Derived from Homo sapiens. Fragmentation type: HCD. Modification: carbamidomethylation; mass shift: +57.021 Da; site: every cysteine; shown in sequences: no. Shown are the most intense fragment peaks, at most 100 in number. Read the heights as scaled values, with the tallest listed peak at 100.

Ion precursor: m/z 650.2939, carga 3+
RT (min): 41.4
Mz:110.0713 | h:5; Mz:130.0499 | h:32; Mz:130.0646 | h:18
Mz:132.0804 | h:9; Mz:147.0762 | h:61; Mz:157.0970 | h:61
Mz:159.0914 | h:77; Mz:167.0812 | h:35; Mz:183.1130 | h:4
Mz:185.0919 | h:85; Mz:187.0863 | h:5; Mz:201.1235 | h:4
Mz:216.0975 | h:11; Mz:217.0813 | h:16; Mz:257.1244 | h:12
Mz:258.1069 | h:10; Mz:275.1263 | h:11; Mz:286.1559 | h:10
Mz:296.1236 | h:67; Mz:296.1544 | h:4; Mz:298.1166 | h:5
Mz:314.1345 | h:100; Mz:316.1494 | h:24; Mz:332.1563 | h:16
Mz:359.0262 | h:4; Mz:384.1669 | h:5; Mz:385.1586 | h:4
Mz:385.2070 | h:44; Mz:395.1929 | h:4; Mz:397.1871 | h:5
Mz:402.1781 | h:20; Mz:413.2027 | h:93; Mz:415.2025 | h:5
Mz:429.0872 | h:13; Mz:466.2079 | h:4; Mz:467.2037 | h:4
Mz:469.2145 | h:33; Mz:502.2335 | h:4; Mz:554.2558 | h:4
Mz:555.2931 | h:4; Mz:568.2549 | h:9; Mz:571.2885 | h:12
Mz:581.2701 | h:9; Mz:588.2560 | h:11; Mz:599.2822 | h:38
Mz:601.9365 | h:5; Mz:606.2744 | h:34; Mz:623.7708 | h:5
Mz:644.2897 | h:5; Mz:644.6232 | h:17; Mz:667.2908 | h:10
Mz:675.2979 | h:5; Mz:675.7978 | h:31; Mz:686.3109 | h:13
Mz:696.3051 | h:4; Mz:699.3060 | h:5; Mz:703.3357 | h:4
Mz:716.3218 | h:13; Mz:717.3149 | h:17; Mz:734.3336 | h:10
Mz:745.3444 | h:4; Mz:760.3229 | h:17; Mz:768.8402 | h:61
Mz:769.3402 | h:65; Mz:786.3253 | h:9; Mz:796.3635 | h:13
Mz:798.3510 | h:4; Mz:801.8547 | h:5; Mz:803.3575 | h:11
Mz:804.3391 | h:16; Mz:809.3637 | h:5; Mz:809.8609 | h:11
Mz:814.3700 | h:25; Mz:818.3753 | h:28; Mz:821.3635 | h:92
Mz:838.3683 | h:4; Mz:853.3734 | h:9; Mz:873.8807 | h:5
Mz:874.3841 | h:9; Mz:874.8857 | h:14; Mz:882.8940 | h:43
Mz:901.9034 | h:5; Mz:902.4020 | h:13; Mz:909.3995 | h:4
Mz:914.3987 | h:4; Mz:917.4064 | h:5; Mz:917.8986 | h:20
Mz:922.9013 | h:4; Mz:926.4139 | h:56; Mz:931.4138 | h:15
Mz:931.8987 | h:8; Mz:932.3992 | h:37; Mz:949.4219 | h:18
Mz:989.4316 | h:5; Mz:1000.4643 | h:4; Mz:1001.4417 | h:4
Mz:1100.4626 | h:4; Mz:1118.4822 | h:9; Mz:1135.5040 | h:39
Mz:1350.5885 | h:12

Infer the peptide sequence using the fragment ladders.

Precursor m/z = 650.2939, charge = 3+, neutral mass = 1947.860 Da.

Here is the y series, read from the C-terminus and starting from water plus a proton (19.018):
y1 147.0762: +128.0584 = Q
y3 332.1563: +185.0801 = tentatively A + N, or G + Q, order unknown
y4 469.2145: +137.0582 = H
y5 606.2744: +137.0599 = H
y6 734.3336: +128.0592 = Q
y7 821.3635: +87.0299 = S
y8 949.4219: +128.0584 = Q
y9 1135.5040: +186.0821 = W
y11 1350.5885: +215.0845 = tentatively N + T, or Q + S, order unknown
Subtract the last y ion from the whole peptide (MH+): 598.28 = residues not identified by this step

The b series is read from the N-terminus and starts from a proton (1.007):
b2 185.0919: +184.0846 = tentatively P + S, order unknown
b3 314.1345: +129.0426 = E
b4 413.2027: +99.0682 = V
b5 599.2822: +186.0795 = W
b6 686.3109: +87.0287 = S
b7 814.3700: +128.0591 = Q

Putting the steps together: [gap 184.0846]EVWSQWQSQHH[gap 185.0801]Q. This is not a full sequence.

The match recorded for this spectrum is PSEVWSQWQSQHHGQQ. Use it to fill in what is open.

Gap 184.0846 -> PS (184.085)
Gap 185.0801 -> GQ (185.080)
Calculated mass 1947.861 Da; observed 1947.860 Da.

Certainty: 0.99
Marked peaks:
m/z 110.0713: Imm-H
m/z 130.0499: y1-17
m/z 147.0762: y1
m/z 157.0970: a2
m/z 159.0914: Imm-W
m/z 167.0812: b2-18
m/z 185.0919: b2
m/z 216.0975: int. SQ
m/z 217.0813: int. SE
m/z 257.1244: y2-18
m/z 258.1069: y2-17
m/z 275.1263: int. HH
m/z 286.1559: int. VW
m/z 296.1236: b3-18
m/z 314.1345: b3
m/z 316.1494: int. SEV
m/z 332.1563: y3
m/z 385.2070: a4
m/z 395.1929: b4-18
m/z 402.1781: y7-18(2+)
m/z 413.2027: b4
m/z 466.2079: y8-18(2+)
m/z 469.2145: y4
m/z 568.2549: y9(2+)
m/z 571.2885: a5
m/z 581.2701: b5-18
m/z 588.2560: int. WSQW
m/z 599.2822: b5
m/z 606.2744: y5
m/z 623.7708: y10-17(2+)
m/z 644.2897: prec-18(3+)
m/z 644.6232: prec-17(3+)
m/z 667.2908: y11-17(2+)
m/z 675.7978: y11(2+)
m/z 686.3109: b6
m/z 734.3336: y6
m/z 760.3229: y12-17(2+)
m/z 768.8402: y12(2+)
m/z 769.3402: y12(2+) 13C
m/z 796.3635: b7-18
m/z 803.3575: y7-18
m/z 804.3391: y7-17
m/z 809.3637: b13(2+)
m/z 809.8609: y13-17(2+)
m/z 814.3700: b7
m/z 818.3753: y13(2+)
m/z 821.3635: y7
m/z 874.3841: y14-17(2+)
m/z 874.8857: y14-17(2+) 13C
m/z 882.8940: y14(2+)
m/z 901.9034: b15(2+)
m/z 917.4064: y15-18(2+)
m/z 917.8986: y15-17(2+)
m/z 926.4139: y15(2+)
m/z 931.4138: y8-18
m/z 932.3992: y8-17
m/z 949.4219: y8
m/z 1118.4822: y9-17
m/z 1135.5040: y9
m/z 1350.5885: y11